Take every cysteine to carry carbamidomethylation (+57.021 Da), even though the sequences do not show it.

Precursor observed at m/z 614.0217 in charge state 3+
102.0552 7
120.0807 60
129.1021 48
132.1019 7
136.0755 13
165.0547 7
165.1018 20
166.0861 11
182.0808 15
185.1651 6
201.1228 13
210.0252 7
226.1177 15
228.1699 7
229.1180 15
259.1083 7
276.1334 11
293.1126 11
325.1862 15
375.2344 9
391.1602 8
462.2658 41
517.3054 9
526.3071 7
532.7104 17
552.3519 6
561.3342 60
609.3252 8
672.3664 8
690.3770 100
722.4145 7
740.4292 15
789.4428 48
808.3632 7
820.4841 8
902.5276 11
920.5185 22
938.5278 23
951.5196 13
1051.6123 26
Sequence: KVPQVSTPTLVEVSRSL [99%]
Precursor error: -1.8 ppm | Matched intensity: 63% | Backbone bonds with an ion: 10 of 16 | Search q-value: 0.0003 | Protein: Albumin (ALB, P02769) | Location: 437-453 | Organism: Bos taurus | Peptide ends: one end was not made by the enzyme
What each peak is: 132.1019 -> y1 | 375.2344 -> y3 | 462.2658 -> y4 | 561.3342 -> y5 | 690.3770 -> y6 | 789.4428 -> y7 | 902.5276 -> y8 | 228.1699 -> b2 | 552.3519 -> b5 | 740.4292 -> b7 | 938.5278 -> b9 | 1051.6123 -> b10 | 526.3071 -> b10 2+ | 201.1228 -> y2-H2O | 672.3664 -> y6-H2O | 722.4145 -> b7-H2O | 920.5185 -> b9-H2O | 517.3054 -> b10-H2O 2+ | 226.1177 -> internal PQ | 229.1180 -> internal VE | 325.1862 -> internal VPQ | 102.0552 -> immonium E

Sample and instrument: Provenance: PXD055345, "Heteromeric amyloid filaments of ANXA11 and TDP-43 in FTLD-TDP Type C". Organism: Homo sapiens. Recorded for this sample: material: prefrontal cortex, sarkosyl-insoluble filament extract; clinical group: FTLD-TDP type C; extract: sarkosyl-insoluble, chymotrypsin digest; fraction: 1. Peptides were produced with chymotrypsin as the protease. The spectra come from Q Exactive Plus, and fragmentation was by HCD.